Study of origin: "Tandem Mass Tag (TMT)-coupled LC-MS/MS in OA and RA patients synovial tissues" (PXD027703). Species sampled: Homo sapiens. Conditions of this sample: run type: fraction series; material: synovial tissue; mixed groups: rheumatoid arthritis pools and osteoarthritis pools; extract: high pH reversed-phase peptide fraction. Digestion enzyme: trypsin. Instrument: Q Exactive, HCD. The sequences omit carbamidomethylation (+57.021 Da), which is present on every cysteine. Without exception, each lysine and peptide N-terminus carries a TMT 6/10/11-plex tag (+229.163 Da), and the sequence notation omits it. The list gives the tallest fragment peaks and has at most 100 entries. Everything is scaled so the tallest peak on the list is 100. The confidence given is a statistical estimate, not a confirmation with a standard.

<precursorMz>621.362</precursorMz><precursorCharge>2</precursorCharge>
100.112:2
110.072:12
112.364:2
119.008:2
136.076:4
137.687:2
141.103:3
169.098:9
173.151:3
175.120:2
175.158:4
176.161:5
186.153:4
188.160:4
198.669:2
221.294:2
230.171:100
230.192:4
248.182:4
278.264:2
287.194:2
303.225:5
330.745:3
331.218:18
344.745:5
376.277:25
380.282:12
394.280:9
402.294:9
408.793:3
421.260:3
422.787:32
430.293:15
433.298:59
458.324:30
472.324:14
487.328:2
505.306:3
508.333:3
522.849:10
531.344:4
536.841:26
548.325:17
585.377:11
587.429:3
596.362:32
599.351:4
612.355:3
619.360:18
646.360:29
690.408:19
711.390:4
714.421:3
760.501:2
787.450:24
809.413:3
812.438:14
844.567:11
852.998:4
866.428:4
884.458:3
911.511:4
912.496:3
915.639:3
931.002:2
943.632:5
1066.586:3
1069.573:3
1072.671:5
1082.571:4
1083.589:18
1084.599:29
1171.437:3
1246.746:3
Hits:
1. TVTDYGK: near certain
PTMs: only the fixed ones; Chemical formula: C50[13C]8H94N10[15N]2O17; Calculated monoisotopic mass: 1240.7069 Da; Cleavages seen: 6 of 6; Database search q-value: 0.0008; Protein match: Apolipoprotein A-II (APOA2, P02652); Organism: Homo sapiens; Precursor neutral mass: 1240.709 Da; Peptide ends: one end was not made by the enzyme
Labelled peaks:
136.076: imm. Y
230.171: whole tag
303.225: a1
331.218: b1
376.277: y1
402.294: a2
430.293: b2
433.298: y2
531.344: b3
596.362: y3
612.355: parent-H2O(2+)
646.360: b4
711.390: y4
812.438: y5
911.511: y6